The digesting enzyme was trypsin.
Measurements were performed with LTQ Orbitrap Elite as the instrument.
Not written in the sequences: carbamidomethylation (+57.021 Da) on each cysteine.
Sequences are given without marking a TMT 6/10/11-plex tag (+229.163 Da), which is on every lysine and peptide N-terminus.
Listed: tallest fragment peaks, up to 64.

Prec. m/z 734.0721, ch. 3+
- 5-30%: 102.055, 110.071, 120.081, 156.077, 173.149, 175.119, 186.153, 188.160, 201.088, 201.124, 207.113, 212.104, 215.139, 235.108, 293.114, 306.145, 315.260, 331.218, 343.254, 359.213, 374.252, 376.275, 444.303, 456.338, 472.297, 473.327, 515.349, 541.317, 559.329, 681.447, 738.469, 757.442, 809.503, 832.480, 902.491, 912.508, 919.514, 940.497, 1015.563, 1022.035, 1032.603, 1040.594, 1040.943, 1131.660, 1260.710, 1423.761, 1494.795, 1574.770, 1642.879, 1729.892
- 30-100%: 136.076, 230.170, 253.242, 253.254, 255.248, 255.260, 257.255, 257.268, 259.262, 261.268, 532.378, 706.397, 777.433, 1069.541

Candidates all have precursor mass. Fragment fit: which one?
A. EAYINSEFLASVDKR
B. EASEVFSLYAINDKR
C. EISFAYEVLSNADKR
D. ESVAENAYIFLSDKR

Answer: C
Looking at matched b and y ions, we get 5 for A, 3 for B, 15 for C and 3 for D.

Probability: 0.99
Marked peaks:
imm. E	102.055
imm. F	120.081
imm. Y	136.076
y1	175.119
tag ion	230.170
int(SFA)	306.145
a1	331.218
b1	359.213
a2	444.303
b2	472.297
y2-NH3	515.349
y2	532.378
b3-H2O	541.317
b3	559.329
b4	706.397
b5	777.433
y5	832.480
y6-NH3	902.491
a6	912.508
y6	919.514
b6	940.497
y7	1032.603
b7	1069.541
y8	1131.660
y9	1260.710
y10	1423.761